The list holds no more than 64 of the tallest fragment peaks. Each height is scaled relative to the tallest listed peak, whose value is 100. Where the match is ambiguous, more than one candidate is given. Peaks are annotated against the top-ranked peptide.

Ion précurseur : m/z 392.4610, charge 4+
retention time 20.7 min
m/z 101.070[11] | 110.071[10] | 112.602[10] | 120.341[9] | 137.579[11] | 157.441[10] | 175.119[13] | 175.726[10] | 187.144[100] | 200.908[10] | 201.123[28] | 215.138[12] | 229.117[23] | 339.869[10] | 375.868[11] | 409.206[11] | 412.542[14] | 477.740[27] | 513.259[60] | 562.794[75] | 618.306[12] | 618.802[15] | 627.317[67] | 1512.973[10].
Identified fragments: 175.12 y1, 477.74 y7^2+, 513.26 y8^2+, 562.79 y9^2+, 627.32 y10^2+, 215.14 b2, 618.80 b11^2+, 618.31 y10-H2O^2+, 187.14 a2, 201.12 internal VE-CO, 229.12 internal VE, 110.07 imm H
What it could be:
  TIVEVAHEEVERR - secure, 99%
Modified residues: none; Chemical formula: C66H111N21O23; Precursor error: -0.8 ppm; Share of listed intensity explained: 77%; Backbone bonds with an ion: 7 of 12; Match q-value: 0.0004; Protein: Trimethylamine methyltransferase (CPZ25_014370, A0A4P9CC87); Protein positions: 439-451; Taxon: Eubacterium maltosivorans; Measured neutral mass: 1565.815 Da; Order not shown by the fragments: T1-I2, H7-E11

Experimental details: The sample is from Eubacterium maltosivorans. The sample: material: cells; medium: basal medium with 2.5 g/L peptone and 2.5 g/L yeast extract; treatment: betaine; dose: 20 mM; time: late exponential phase. The proteins were cleaved with trypsin. Instrument and fragmentation method: Orbitrap Exploris 480, HCD.